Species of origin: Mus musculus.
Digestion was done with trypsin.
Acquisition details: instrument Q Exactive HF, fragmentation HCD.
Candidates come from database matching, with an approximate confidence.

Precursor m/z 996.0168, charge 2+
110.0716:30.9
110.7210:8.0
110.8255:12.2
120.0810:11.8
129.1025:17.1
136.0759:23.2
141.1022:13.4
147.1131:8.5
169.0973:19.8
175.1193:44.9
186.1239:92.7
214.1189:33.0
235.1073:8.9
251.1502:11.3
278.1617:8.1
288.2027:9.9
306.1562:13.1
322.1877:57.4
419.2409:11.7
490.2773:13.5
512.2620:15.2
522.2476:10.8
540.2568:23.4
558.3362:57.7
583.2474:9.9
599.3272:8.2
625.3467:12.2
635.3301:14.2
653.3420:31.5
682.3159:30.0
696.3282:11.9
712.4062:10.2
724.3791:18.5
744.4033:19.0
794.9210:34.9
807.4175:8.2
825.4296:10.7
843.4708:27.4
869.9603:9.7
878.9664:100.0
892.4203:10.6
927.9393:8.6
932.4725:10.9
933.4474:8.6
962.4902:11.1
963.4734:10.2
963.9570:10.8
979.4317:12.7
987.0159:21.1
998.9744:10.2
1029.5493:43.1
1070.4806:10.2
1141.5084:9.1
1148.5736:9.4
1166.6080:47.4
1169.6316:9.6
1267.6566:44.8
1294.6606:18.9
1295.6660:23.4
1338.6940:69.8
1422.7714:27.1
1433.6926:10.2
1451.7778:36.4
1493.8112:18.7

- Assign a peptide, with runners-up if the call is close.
  SFPAHLATHWVADAAAAVR (99%)

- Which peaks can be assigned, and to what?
  175.1193 y1+
558.3362 y6+
744.4033 y8+
843.4708 y9+
1029.5493 y10+
1166.6080 y11+
1267.6566 y12+
1338.6940 y13+
1451.7778 y14+
794.9210 y15++
878.9664 y17++
235.1073 b2+
540.2568 b5+
653.3420 b6+
724.3791 b7+
825.4296 b8+
962.4902 b9+
1148.5736 b10+
1433.6926 b13+
869.9603 y17-H2O++
522.2476 b5-H2O+
635.3301 b6-H2O+
807.4175 b8-H2O+
512.2620 a5+
625.3467 a6+
987.0159 parent-H2O++
141.1022 PA-CO internal
169.0973 PA internal
214.1189 AAA internal
251.1502 HL internal
306.1562 PAH internal
322.1877 AHL internal
419.2409 PAHL internal
490.2773 PAHLA internal
110.0716 imm. H
120.0810 imm. F

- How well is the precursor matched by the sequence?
  +0.9 ppm, based on a calculated m/z of 996.0159.